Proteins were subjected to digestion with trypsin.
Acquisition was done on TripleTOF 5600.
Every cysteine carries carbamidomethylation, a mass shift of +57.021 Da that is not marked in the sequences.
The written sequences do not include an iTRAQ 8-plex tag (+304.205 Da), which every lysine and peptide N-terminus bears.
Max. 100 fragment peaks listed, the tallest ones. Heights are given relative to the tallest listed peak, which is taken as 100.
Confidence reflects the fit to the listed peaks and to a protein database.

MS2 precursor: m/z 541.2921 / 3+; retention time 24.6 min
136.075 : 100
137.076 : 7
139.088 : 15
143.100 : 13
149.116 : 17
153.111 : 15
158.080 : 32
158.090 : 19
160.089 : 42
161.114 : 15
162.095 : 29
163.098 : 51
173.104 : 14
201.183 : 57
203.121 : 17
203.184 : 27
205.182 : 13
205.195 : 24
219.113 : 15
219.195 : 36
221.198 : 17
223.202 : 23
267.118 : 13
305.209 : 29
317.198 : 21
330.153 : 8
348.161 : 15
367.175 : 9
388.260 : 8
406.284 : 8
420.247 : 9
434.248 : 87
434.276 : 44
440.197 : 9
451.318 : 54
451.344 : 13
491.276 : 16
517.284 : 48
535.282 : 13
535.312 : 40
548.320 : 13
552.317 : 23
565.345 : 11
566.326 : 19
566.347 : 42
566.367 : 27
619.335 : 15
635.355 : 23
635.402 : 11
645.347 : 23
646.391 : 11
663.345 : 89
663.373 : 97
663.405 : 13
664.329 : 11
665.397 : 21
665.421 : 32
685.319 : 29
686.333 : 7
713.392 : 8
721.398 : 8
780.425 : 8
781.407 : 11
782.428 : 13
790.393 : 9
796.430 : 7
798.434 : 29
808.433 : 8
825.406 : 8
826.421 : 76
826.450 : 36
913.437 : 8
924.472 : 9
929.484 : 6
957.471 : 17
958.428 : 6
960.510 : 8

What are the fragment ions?
- 136.075: Y immonium
- 434.248: b1
- 451.318: y1
- 517.284: b2-H2O
- 535.282: precursor-H2O+++
- 535.312: b2
- 566.347: y2
- 635.355: a3
- 645.347: b3-H2O
- 663.373: b3
- 665.421: y3
- 798.434: a4
- 826.421: b4
- 957.471: b5

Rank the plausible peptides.
ETQYMVDK [0.99]

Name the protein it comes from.
Titin (TTN, A0ABI8A553), residues 20300 to 20307.